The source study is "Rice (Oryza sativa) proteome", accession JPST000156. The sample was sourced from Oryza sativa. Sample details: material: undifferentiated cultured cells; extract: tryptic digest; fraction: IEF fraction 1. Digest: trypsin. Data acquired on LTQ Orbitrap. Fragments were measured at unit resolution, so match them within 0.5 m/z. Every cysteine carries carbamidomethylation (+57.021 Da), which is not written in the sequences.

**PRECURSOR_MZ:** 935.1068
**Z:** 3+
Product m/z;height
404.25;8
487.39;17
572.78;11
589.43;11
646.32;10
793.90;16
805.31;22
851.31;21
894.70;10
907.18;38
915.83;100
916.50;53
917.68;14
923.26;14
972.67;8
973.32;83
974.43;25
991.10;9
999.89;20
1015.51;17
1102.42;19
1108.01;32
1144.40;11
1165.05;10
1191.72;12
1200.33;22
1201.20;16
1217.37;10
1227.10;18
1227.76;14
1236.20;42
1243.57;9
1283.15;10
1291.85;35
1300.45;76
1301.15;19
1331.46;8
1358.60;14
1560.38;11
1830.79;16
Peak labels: {"y4": 404.25, "y6 +NA": 589.43, "y8 +SE": 805.31, "y10 +PA": 973.32, "y10++": 487.39, "y11 +E": 1102.42, "y12 +D": 1217.37, "y13 +N": 1331.46, "y18++": 894.70, "b5": 646.32, "b8 +NGV": 916.50, "b9 +V": 1015.51, "b10 +E": 1144.40, "b10++": 572.78, "b11 +V": 1243.57, "b12 +D": 1358.60, "b15++ +GGN": 793.90, "b16++ +D": 851.31, "b17 +E": 1830.79, "b17++": 915.83, "b19++ +PA": 999.89, "b21++ +SE": 1108.01, "b22++ +N": 1165.05, "b24++ +AA": 1236.20, "b25++ +E": 1300.45, "b19-H2O++": 991.10, "b23-H2O++": 1191.72, "b24-H2O++": 1227.10, "b23++ or y12-NH3": 1200.33, "b8 isotope": 917.68, "y10 isotope": 974.43}
Peptide call: RYNIVNGVVEVDGGNDEPASENAAEGK
Certainty: very strong
Lower-ranked matches: none
Calculated mass: 2802.3056 Da | Error: -2.5 ppm | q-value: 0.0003 | From protein: Nucleosome assembly protein 1;1 (NAP1;1, Q5VND6) | Species: Oryza sativa